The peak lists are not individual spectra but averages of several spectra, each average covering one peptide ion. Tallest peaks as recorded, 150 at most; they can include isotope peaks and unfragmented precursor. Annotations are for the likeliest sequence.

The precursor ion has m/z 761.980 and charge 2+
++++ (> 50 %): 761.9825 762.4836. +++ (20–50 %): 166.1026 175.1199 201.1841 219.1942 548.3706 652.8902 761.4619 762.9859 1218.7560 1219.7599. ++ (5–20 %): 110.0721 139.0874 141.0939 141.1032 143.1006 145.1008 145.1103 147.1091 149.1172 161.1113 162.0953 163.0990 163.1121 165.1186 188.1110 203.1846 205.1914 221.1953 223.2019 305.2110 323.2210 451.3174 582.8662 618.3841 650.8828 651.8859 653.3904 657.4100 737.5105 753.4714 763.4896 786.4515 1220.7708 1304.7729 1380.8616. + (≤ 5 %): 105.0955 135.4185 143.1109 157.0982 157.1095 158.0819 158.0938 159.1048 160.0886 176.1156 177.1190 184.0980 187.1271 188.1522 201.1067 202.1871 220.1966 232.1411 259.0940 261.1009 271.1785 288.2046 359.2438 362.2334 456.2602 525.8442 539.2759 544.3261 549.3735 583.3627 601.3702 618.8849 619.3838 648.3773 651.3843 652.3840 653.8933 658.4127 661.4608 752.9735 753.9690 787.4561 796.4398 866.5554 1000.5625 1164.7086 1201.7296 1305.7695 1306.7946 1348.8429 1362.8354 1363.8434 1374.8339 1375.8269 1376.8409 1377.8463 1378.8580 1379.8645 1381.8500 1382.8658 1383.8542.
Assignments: 761.98 -> prec²⁺; 762.48 -> prec²⁺ M+1; 1218.76 -> b6-NH3; 175.12 -> y1; 762.99 -> prec²⁺ M+2; 1219.76 -> b6-NH3 M+1; 305.21 -> whole tag; 786.45 -> y7; 657.41 -> y6; 582.87 -> b5²⁺; 618.38 -> b6²⁺; 1220.77 -> b6-NH3 M+2; 753.47 -> prec-NH3²⁺; 763.49 -> prec²⁺ M+3; 737.51 -> b1; 288.20 -> y2; 544.33 -> y5; 618.88 -> b6²⁺ M+1; 158.09 -> y1-NH3; 753.97 -> prec-NH3²⁺ M+1; 866.56 -> b2; 1164.71 -> b5; 583.36 -> b5²⁺ M+1; 787.46 -> y7 M+1; 658.41 -> y6 M+1; 619.38 -> b6²⁺ M+2; 271.18 -> y2-NH3; 359.24 -> y3; 752.97 -> prec-H2O²⁺; 1348.84 -> b7; 456.26 -> y4-NH3; 525.84 -> b4²⁺; 157.11 -> y1-H2O
Proposed sequence: [iTRAQ8plex]-K[iTRAQ8plex]ELANAIR - high
Modified residues: an iTRAQ 8-plex tag on the N-terminus and an iTRAQ 8-plex tag on K1 | Elemental formula: C53[13C]14H119N19[15N]2O18 | Calculated monoisotopic mass: 1521.9452 Da | Residues the ladder does not order: none

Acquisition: Biological source: Escherichia coli. The fragments were produced by HCD.